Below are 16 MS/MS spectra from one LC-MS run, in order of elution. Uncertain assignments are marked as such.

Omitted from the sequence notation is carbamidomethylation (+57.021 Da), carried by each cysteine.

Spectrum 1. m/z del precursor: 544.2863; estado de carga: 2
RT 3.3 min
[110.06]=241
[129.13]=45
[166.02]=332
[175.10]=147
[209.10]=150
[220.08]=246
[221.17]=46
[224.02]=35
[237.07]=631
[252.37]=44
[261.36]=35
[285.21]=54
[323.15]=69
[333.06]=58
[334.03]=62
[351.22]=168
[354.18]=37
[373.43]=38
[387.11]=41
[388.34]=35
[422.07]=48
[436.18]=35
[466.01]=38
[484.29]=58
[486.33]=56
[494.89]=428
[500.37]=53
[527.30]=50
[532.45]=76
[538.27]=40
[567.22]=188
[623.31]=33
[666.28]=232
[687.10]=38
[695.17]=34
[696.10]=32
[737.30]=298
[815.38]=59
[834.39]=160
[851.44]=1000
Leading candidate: VHNAVAYGTR (99%)
Bond coverage: 6 of 9; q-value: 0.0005
Matched peaks: 110.06 -> immonium H, 175.10 -> y(1)+, 209.10 -> a(2)+, 220.08 -> b(2)-NH3+, 237.07 -> b(2)+, 323.15 -> a(3)+, 334.03 -> b(3)-NH3+, 351.22 -> b(3)+, 422.07 -> b(4)+, 494.89 -> y(9)++, 567.22 -> y(5)+, 666.28 -> y(6)+, 737.30 -> y(7)+, 834.39 -> y(8)-NH3+, 851.44 -> y(8)+

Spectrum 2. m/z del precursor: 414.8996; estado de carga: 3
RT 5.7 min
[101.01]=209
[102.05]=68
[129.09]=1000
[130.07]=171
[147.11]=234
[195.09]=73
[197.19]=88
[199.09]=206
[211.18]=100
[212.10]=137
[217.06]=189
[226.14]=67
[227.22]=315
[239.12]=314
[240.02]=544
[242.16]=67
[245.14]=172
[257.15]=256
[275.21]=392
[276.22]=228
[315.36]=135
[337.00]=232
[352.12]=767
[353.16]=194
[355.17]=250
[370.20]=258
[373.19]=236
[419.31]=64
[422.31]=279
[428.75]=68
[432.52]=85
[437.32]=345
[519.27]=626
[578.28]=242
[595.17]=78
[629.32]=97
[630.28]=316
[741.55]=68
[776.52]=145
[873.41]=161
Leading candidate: QQLPEQPFKK (99%)
Bond coverage: 7 of 9; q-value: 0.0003
Matched peaks: 101.01 -> a(1)+, 129.09 -> y(1)-H2O+, 147.11 -> y(1)+, 212.10 -> y(3)++, 239.12 -> b(2)-H2O+, 257.15 -> b(2)+, 275.21 -> y(2)+, 352.12 -> b(3)-H2O+, 370.20 -> b(3)+, 422.31 -> y(3)+, 437.32 -> y(7)++, 519.27 -> y(4)+, 578.28 -> b(5)-H2O+, 776.52 -> y(6)+, 873.41 -> y(7)+

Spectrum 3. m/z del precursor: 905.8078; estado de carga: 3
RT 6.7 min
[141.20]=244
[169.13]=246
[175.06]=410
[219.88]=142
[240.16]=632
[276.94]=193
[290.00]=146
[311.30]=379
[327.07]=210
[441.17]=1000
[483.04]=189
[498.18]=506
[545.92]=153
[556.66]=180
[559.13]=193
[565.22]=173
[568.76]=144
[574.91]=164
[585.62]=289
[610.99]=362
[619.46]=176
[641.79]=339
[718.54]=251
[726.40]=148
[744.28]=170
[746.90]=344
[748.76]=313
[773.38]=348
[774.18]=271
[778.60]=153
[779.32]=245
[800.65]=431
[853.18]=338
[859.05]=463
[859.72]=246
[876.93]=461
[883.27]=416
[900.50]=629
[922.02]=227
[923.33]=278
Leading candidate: AAPAAPPAARPGPRPPAGELGSIGDHER (90%)
Bond coverage: 8 of 27; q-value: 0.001
Matched peaks: 175.06 -> y(1)+, 240.16 -> b(3)+, 311.30 -> b(4)+, 441.17 -> y(3)+, 585.62 -> y(11)++, 619.46 -> a(8)+, 641.79 -> b(14)++, 726.40 -> y(6)+, 923.33 -> b(20)++

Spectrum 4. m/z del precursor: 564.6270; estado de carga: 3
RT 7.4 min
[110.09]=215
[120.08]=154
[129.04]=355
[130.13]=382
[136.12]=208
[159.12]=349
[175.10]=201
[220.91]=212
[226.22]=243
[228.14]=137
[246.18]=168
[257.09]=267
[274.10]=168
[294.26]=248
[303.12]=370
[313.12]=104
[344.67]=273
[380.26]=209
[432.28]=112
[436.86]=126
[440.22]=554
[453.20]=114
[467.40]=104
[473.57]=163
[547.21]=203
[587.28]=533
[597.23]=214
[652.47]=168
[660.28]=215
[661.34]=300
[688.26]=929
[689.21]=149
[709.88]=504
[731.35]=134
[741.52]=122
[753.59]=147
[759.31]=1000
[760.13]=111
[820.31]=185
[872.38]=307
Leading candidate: WSPKGTYLATFHQR (99%)
Bond coverage: 11 of 13; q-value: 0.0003
Matched peaks: 110.09 -> immonium H, 120.08 -> immonium F, 136.12 -> immonium Y, 159.12 -> immonium W, 175.10 -> y(1)+, 274.10 -> b(2)+, 294.26 -> y(4)++, 303.12 -> y(2)+, 344.67 -> y(5)++, 380.26 -> y(6)++, 436.86 -> y(7)++, 440.22 -> y(3)+, 467.40 -> b(8)++, 473.57 -> y(12)+++, 587.28 -> y(4)+, 597.23 -> y(10)++, 652.47 -> y(11)-H2O++, 661.34 -> y(11)++, 688.26 -> y(5)+, 689.21 -> y(5)+ isotope, 709.88 -> y(12)++, 753.59 -> y(13)++, 759.31 -> y(6)+, 760.13 -> y(6)+ isotope, 820.31 -> b(7)+, 872.38 -> y(7)+

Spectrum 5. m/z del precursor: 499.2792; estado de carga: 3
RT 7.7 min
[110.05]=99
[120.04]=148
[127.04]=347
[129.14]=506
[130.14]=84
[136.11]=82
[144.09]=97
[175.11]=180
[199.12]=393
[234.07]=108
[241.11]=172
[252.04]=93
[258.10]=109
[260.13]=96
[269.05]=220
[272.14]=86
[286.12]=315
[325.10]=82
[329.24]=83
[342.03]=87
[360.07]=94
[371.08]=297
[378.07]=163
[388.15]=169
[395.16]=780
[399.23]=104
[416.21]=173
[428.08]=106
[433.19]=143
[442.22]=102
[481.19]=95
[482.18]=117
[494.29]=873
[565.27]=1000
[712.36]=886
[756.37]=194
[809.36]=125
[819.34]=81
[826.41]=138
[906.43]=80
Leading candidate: QQAAVWAQGKRPR (65%)
Matched peaks: 129.14 -> b(2)++, 175.11 -> y(1)+, 272.14 -> y(2)+, 371.08 -> y(6)++ or a(4)+, 378.07 -> b(7)++, 399.23 -> b(4)+, 428.08 -> y(3)+, 433.19 -> b(8)-H2O++, 442.22 -> b(8)++, 481.19 -> b(5)-NH3+

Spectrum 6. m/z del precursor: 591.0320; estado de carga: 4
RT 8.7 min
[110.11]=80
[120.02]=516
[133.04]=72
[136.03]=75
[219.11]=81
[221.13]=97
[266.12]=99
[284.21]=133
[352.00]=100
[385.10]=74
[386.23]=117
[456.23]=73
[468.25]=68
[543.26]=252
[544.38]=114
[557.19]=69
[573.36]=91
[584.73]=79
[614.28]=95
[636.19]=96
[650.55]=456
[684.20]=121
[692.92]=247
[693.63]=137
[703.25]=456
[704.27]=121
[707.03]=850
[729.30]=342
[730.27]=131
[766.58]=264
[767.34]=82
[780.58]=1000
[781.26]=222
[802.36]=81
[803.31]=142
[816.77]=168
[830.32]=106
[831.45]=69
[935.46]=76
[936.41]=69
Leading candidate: RNDLDDPERGMIFVCSATHK (99%)
Bond coverage: 13 of 19; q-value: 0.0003
Matched peaks: 110.11 -> immonium H, 120.02 -> immonium F, 136.03 -> b(2)++, 266.12 -> y(2)-H2O+, 284.21 -> y(2)+, 385.10 -> y(3)+, 386.23 -> b(3)+, 456.23 -> y(4)+, 543.26 -> y(5)+, 544.38 -> y(5)+ isotope, 584.73 -> b(10)++, 614.28 -> b(5)+, 636.19 -> b(16)+++, 650.55 -> b(11)++, 693.63 -> b(18)+++, 703.25 -> y(6)+, 704.27 -> y(6)+ isotope, 707.03 -> b(12)++, 729.30 -> b(6)+, 730.27 -> b(6)+ isotope, 780.58 -> b(13)++, 802.36 -> y(7)+, 816.77 -> y(14)++, 830.32 -> b(14)++

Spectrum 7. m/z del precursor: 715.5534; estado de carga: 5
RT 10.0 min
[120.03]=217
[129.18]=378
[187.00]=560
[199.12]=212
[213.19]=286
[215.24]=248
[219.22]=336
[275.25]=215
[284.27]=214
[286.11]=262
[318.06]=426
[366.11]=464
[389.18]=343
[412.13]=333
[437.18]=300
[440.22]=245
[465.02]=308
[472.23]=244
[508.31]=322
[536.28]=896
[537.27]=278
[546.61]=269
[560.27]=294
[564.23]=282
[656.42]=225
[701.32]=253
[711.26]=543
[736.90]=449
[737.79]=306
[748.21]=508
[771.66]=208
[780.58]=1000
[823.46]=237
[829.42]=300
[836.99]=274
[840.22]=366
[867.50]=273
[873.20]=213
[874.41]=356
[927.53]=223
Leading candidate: FAM[Oxidation]VAPDVQIEDGKGTILISSEEGETEANNHKK (90%)
Bond coverage: 12 of 32; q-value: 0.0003
Matched peaks: 120.03 -> immonium F, 219.22 -> b(2)+, 275.25 -> y(2)+, 366.11 -> b(3)+, 412.13 -> y(3)+, 437.18 -> a(4)+, 465.02 -> b(4)+, 536.28 -> b(5)+, 537.27 -> b(5)+ isotope, 564.23 -> y(10)++, 711.26 -> y(6)+, 736.90 -> y(13)++, 748.21 -> b(7)+, 836.99 -> y(15)++, 840.22 -> y(7)+

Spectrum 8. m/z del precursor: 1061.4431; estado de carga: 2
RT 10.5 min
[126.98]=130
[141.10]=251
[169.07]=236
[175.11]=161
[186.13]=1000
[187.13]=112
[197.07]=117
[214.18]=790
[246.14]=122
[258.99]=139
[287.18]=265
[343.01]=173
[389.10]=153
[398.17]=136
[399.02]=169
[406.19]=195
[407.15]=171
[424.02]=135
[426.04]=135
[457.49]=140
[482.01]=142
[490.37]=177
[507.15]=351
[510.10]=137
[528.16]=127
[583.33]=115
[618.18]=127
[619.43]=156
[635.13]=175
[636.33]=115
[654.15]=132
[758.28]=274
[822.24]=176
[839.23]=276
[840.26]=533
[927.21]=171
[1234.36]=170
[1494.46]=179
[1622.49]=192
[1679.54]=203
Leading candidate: NVETGQEMFCSGFQTCAR (99%)
Bond coverage: 10 of 17; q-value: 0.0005
Matched peaks: 175.11 -> y(1)+, 186.13 -> a(2)+, 197.07 -> b(2)-NH3+, 214.18 -> b(2)+, 246.14 -> y(2)+, 343.01 -> b(3)+, 389.10 -> y(3)-NH3+, 406.19 -> y(3)+, 426.04 -> b(4)-H2O+, 507.15 -> y(4)+, 618.18 -> y(5)-NH3+, 635.13 -> y(5)+, 758.28 -> b(7)+, 822.24 -> y(7)-NH3+, 839.23 -> y(7)+, 840.26 -> y(14)++

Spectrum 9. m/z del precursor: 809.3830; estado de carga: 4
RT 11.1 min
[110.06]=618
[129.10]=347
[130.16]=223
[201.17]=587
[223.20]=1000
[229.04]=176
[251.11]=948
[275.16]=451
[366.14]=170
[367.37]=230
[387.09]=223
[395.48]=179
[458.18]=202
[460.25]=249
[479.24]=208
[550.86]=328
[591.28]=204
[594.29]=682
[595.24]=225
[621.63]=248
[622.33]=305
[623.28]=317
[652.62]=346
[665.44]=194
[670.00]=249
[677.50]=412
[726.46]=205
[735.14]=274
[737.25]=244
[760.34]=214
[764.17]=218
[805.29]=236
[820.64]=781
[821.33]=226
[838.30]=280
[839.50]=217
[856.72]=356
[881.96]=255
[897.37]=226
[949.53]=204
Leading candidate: HIDIDPNNAHILDGNAADLQAECDAFEKK (99%)
Bond coverage: 14 of 28; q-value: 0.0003
Matched peaks: 110.06 -> immonium H, 129.10 -> y(1)-H2O+, 223.20 -> a(2)+, 251.11 -> b(2)+, 275.16 -> y(2)+, 366.14 -> b(3)+, 387.09 -> y(3)-NH3+, 460.25 -> b(8)++, 479.24 -> b(4)+, 594.29 -> b(5)+, 595.24 -> b(5)+ isotope, 622.33 -> y(5)+, 670.00 -> y(11)++, 677.50 -> b(12)++, 735.14 -> b(13)++, 737.25 -> y(6)+, 805.29 -> b(7)+, 820.64 -> b(15)++, 897.37 -> y(7)+

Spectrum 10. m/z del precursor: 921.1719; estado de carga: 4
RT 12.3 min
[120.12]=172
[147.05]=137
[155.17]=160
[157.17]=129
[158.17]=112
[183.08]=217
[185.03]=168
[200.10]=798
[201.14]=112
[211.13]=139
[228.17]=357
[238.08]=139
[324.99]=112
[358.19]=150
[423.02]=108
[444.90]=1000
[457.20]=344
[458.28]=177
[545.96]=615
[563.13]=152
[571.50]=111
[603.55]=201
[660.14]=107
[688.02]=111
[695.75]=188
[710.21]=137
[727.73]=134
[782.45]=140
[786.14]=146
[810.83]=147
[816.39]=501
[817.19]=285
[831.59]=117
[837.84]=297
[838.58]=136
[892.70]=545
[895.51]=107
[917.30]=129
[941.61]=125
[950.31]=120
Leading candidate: NLNDQVLFIDQGNRPLFEDM[Oxidation]TDSDCRDNAPR (60%)
Matched peaks: 120.12 -> immonium F, 157.17 -> y(1)-H2O+, 200.10 -> a(2)+, 211.13 -> b(2)-NH3+, 228.17 -> b(2)+, 444.90 -> y(7)++, 457.20 -> y(4)+ or b(4)+, 545.96 -> y(9)++

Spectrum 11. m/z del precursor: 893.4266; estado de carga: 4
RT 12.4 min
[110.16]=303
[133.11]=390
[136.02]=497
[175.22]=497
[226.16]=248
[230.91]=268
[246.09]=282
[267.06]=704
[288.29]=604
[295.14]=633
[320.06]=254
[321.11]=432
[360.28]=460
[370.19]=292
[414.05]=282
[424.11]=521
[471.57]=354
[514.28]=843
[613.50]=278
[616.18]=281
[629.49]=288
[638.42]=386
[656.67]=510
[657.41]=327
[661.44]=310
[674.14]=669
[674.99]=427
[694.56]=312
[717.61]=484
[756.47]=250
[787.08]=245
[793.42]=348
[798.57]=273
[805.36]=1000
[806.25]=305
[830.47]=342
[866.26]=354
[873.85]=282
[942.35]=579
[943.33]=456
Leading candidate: M[Oxidation]FEIKKICCIGAGYVGGPTCSVIAHMCPEIR (90%)
Bond coverage: 8 of 30; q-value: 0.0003
Matched peaks: 110.16 -> immonium H, 136.02 -> immonium Y, 175.22 -> y(1)+, 267.06 -> a(2)+, 288.29 -> y(2)+, 295.14 -> b(2)+, 424.11 -> b(3)+, 514.28 -> y(4)+, 613.50 -> y(10)++, 793.42 -> b(6)+, 805.36 -> y(6)+, 806.25 -> y(6)+ isotope, 942.35 -> y(7)+ or y(17)++

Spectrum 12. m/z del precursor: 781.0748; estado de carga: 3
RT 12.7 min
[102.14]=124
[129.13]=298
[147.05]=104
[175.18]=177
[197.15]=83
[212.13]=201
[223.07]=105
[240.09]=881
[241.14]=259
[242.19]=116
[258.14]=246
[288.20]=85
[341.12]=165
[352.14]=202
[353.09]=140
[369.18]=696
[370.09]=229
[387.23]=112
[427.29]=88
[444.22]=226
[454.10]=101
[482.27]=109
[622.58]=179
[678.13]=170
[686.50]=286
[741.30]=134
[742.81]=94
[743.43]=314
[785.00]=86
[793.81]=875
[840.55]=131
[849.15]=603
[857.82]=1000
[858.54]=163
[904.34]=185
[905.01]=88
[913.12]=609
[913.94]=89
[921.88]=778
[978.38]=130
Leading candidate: EQELQQTLQQEQSVLDRLR (99%)
Bond coverage: 11 of 18; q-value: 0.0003
Matched peaks: 102.14 -> a(1)+, 175.18 -> y(1)+, 240.09 -> b(2)-H2O+, 258.14 -> b(2)+, 288.20 -> y(2)+, 369.18 -> b(3)-H2O+, 370.09 -> b(3)-H2O+ isotope, 387.23 -> b(3)+, 427.29 -> y(3)-NH3+, 444.22 -> y(3)+, 482.27 -> b(4)-H2O+, 622.58 -> y(10)++, 686.50 -> y(11)++, 742.81 -> y(12)++ or b(12)++, 793.81 -> y(13)++, 840.55 -> y(7)-H2O+, 857.82 -> y(14)++, 858.54 -> y(7)+, 921.88 -> y(15)++, 978.38 -> y(16)++

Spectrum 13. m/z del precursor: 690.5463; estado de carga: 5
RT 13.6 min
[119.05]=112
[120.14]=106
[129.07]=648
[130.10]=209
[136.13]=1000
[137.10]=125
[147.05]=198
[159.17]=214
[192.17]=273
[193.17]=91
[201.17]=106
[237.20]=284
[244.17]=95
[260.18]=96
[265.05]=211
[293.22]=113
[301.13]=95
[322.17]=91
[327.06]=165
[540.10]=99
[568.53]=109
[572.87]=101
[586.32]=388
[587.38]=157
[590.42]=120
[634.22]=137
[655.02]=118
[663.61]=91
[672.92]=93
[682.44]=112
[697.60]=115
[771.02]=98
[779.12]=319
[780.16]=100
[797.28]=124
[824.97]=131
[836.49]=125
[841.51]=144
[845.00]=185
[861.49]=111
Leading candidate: YTGYKGPDAWKIWNVIYEENCFKPQTIK (90%)
Bond coverage: 10 of 27; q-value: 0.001
Matched peaks: 129.07 -> y(1)-H2O+, 136.13 -> immonium Y, 147.05 -> y(1)+, 159.17 -> immonium W, 237.20 -> a(2)+, 260.18 -> y(2)+, 265.05 -> b(2)+, 322.17 -> b(3)+, 586.32 -> y(5)+, 587.38 -> y(5)+ isotope, 590.42 -> y(14)+++, 634.22 -> b(11)++, 771.02 -> y(18)+++, 779.12 -> y(12)++, 861.49 -> y(7)+

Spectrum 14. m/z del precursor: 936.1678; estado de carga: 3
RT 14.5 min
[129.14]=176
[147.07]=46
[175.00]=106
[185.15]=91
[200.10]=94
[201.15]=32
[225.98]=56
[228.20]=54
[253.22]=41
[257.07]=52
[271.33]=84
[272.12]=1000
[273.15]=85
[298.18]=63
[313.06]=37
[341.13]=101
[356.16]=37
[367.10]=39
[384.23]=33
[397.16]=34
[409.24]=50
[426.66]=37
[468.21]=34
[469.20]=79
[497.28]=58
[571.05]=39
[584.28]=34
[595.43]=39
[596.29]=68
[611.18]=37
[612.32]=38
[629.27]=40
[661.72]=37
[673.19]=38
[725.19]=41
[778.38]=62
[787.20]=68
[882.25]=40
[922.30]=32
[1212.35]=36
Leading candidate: AKAIIVEFAQQGLNAALFYENKDPR (90%)
Bond coverage: 8 of 24; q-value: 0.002
Matched peaks: 175.00 -> y(1)+, 185.15 -> y(3)-H2O++, 200.10 -> b(2)+, 272.12 -> y(2)+, 356.16 -> a(4)+, 367.10 -> b(4)-NH3+, 384.23 -> b(4)+, 497.28 -> b(5)+, 596.29 -> b(6)+, 611.18 -> y(5)-H2O+, 612.32 -> y(5)-NH3+, 629.27 -> y(5)+, 778.38 -> b(15)++, 1212.35 -> y(21)++

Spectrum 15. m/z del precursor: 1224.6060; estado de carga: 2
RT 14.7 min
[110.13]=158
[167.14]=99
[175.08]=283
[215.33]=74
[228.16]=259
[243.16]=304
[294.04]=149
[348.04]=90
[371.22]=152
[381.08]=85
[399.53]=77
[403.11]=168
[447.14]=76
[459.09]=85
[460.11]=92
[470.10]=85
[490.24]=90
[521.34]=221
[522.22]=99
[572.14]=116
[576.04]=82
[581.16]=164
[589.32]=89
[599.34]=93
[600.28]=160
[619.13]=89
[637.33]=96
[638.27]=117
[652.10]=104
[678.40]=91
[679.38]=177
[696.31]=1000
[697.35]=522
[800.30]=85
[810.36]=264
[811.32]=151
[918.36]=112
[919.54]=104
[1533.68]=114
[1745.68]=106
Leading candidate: VQNQFSLVSDEDYLNPPVIDR (90%)
Bond coverage: 7 of 20; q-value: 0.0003
Matched peaks: 175.08 -> y(1)+, 228.16 -> b(2)+, 403.11 -> y(3)+, 470.10 -> b(4)+, 589.32 -> a(5)+, 599.34 -> y(5)+, 600.28 -> b(5)-NH3+, 678.40 -> y(6)-H2O+, 679.38 -> y(6)-NH3+, 696.31 -> y(6)+, 697.35 -> y(6)+ isotope, 800.30 -> b(7)-NH3+, 810.36 -> y(7)+, 811.32 -> y(7)+ isotope

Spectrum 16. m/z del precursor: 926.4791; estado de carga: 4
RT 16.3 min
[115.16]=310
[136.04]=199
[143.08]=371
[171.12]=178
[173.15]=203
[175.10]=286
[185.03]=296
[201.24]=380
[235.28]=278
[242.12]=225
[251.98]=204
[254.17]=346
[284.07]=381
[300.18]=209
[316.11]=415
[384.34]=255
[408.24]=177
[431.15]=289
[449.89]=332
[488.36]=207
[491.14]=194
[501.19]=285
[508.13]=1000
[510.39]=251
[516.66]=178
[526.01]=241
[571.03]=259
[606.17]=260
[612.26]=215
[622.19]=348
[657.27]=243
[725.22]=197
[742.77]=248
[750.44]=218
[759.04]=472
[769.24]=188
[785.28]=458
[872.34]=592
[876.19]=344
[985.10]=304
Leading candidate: AAVESLGFILFRTPEQCPSVVSLLSESYNPHVR (90%)
Bond coverage: 8 of 32; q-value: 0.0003
Matched peaks: 115.16 -> a(2)+, 136.04 -> immonium Y, 143.08 -> b(2)+, 175.10 -> y(1)+, 242.12 -> b(3)+, 491.14 -> y(4)-NH3+, 501.19 -> y(8)++ or b(10)++, 508.13 -> y(4)+, 571.03 -> b(6)+, 622.19 -> y(5)+, 785.28 -> y(6)+, 872.34 -> y(7)+

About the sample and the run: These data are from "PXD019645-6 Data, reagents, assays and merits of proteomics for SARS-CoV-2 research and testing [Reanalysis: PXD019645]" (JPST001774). The data also support Vero E6 genome annotation and spectral libraries for DIA and PRM assays of viral proteins. Protein digestion was performed with trypsin. The measurements were made on Orbitrap Fusion Lumos. Low-resolution MS/MS; allow 0.5 m/z on fragment masses.